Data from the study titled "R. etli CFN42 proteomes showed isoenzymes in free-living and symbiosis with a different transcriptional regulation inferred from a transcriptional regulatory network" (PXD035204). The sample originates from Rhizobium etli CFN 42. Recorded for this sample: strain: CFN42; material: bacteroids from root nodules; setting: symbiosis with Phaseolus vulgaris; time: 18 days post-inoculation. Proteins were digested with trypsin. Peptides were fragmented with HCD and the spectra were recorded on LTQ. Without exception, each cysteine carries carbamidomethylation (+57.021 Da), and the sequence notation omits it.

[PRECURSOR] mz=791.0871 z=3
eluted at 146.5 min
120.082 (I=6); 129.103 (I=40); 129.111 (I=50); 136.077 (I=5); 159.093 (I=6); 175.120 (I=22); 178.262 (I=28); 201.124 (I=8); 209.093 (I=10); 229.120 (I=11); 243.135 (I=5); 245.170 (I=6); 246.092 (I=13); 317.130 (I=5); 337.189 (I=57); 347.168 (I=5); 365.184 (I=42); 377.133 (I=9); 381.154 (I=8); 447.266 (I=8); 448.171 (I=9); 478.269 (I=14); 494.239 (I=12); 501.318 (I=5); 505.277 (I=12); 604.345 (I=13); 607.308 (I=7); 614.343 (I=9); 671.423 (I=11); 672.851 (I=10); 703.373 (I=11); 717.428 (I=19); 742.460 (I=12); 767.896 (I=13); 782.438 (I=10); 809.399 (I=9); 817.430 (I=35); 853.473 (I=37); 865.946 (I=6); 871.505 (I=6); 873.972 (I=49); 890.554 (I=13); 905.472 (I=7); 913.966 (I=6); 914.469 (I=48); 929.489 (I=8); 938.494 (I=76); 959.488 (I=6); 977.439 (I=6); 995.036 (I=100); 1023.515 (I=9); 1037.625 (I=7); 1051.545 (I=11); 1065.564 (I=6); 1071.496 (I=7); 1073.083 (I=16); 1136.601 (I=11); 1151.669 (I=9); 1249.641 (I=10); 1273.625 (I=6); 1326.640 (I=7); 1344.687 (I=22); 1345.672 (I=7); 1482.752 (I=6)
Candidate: EPGVLEIVERPSPDAPAPGWVR (0.99)
Molecular formula: C107H167N29O32 | Mass error: +2.6 ppm | Explained intensity: 53% | Protein: Probable zinc-type alcohol dehydrogenase protein (RHE_CH00489, Q2KCX6) | Location: 8-29 | Organism: Rhizobium etli | Measured neutral mass: 2370.239 Da | Order not fixed by the main ion series: E1-P2, G3-V4, P11-D14, P16-A17, P18-V21
Fragment assignments: 159.093 (imm(W)), 175.120 (y1), 201.124 (VE-CO internal), 209.093 (b2-H2O), 229.120 (VE internal), 243.135 (LE internal), 337.189 (APAP internal), 365.184 (b4-H2O), 478.269 (b5-H2O), 607.308 (b6-H2O), 614.343 (y5), 703.373 (y13 2+), 767.896 (y14 2+), 782.438 (y7), 817.430 (y15 2+), 853.473 (y8), 873.972 (y16 2+), 929.489 (y17-H2O 2+), 938.494 (y17 2+), 995.036 (y18 2+), 1073.083 (y20 2+), 1249.641 (y12)